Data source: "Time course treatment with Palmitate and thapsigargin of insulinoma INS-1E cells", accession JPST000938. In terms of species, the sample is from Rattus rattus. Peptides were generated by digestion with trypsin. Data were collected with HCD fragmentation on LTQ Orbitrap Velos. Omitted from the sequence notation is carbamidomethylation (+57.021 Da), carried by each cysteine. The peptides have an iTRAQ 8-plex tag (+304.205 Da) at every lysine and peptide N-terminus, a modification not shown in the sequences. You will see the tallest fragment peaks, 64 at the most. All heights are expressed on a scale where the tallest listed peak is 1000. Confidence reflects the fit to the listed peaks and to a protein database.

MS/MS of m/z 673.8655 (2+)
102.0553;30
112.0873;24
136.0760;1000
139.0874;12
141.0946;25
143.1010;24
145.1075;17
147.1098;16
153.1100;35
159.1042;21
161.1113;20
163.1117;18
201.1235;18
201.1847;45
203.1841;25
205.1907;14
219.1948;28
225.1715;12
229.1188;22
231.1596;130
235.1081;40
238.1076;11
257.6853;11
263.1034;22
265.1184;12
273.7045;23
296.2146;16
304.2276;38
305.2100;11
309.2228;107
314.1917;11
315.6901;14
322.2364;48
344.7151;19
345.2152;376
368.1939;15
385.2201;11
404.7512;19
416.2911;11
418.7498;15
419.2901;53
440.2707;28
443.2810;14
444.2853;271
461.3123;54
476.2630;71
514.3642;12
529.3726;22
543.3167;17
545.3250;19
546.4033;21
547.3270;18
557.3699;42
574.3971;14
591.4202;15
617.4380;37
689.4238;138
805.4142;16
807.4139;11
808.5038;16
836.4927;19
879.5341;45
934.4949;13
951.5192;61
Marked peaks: 461.3123 (b1 +R) | 574.3971 (b2 +I) | 689.4238 (b3 +D) | 836.4927 (b4 +F) | 418.7498 (b4++) | 951.5192 (b5 +D) | 476.2630 (b5++) | 102.0553 (y1-H2O) | 265.1184 (y2-H2O) | 557.3699 (b2-NH3) | 934.4949 (b5-NH3) | 546.4033 (a2) | 808.5038 (a4) | 201.1235 (internal ID-CO) | 229.1188 (internal ID) | 235.1081 (internal DF-CO) | 263.1034 (internal DF) | 112.0873 (imm R-NH3) | 136.0760 (imm Y) | 305.2100 (intact tag)
Rank 1: RIDFDLYT (confidence 0.98)
Modified residues: only the fixed ones | Elemental formula: C55[13C]7H95N14[15N]O18 | Theoretical neutral mass: 1345.7185 Da | Backbone bonds with an ion: 5 of 7 | Residues the ladder does not order: L6-T8